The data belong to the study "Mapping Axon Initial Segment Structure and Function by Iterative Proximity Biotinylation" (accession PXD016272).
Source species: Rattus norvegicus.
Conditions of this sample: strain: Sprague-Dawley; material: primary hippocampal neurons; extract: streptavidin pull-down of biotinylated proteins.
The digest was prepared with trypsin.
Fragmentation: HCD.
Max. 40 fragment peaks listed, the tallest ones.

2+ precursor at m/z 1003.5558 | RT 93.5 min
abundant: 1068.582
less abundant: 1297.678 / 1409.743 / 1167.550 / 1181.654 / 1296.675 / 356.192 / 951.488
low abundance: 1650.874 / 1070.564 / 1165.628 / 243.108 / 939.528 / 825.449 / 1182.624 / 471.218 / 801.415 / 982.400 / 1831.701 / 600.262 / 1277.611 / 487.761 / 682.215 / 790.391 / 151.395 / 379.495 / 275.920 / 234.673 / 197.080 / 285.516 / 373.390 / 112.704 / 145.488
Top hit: GANIQLLDLPGIIEGAAQGR
Match confidence: very likely
Mass error: +0.7 ppm
Bonds covered: 7 of 19
Stretches of unproven order: G1-A2, Q5-L7, P10-I12, I13-R20
Assigned peaks:
801.415 y8
1068.582 y11
1181.654 y12
1296.675 y13
939.528 y18^2
243.108 b3
356.192 b4
825.449 b8
1297.678 y13 13C